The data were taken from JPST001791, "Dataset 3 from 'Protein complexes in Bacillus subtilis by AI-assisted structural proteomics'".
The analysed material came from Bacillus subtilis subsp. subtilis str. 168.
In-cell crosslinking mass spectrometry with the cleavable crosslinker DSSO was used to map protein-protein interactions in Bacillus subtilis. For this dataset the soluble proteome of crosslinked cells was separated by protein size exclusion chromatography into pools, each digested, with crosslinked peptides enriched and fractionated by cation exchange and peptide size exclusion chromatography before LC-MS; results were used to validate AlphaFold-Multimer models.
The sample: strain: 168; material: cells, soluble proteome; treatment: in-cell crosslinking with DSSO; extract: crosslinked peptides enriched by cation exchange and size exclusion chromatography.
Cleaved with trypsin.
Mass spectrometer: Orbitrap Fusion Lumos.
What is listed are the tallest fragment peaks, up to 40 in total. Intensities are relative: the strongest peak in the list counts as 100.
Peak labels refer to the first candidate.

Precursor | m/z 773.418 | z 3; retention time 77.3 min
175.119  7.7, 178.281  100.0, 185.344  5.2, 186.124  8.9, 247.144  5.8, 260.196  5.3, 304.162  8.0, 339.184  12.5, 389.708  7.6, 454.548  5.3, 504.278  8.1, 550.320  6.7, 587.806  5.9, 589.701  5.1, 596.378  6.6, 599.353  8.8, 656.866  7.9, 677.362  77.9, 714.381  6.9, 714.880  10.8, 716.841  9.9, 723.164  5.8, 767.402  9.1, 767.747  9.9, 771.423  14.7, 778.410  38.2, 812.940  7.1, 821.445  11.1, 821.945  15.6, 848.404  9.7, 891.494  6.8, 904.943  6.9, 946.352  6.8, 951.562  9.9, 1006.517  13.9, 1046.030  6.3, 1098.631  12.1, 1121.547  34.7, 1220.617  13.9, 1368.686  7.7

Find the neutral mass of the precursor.
Computed: 2317.232 Da. Method: (m/z − 1.00728) × 3.

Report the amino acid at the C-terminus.
Residue: arginine (R).

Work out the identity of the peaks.
175.12	y1+ +R
304.16	y2+ +E
677.36	y5+ +PYI
339.18	y5++
778.41	y6+ +T
389.71	y6++
891.49	y7+ +L
1006.52	y8+ +D
1121.55	y9+ +D
1220.62	y10+ +V
186.12	b2+ +GK
596.38	b6+
951.56	b10+
1098.63	b11+ +F
599.35	b12++ +V
656.87	b13++ +D
714.38	b14++ +D
821.45	b16++ +LT
812.94	b16-NH3++
767.75	precursor-NH3+++
247.14	FV internal
714.88	b14++ iso1
821.95	b16++ iso1

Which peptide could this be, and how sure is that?
GKTPVINGALFVDDLTPYIER (confidence 0.99)

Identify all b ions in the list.
b2, b6, b10, b11, b12, b13, b14 and b16.

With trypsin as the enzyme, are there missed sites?
Yes; the enzyme missed 1, after K2.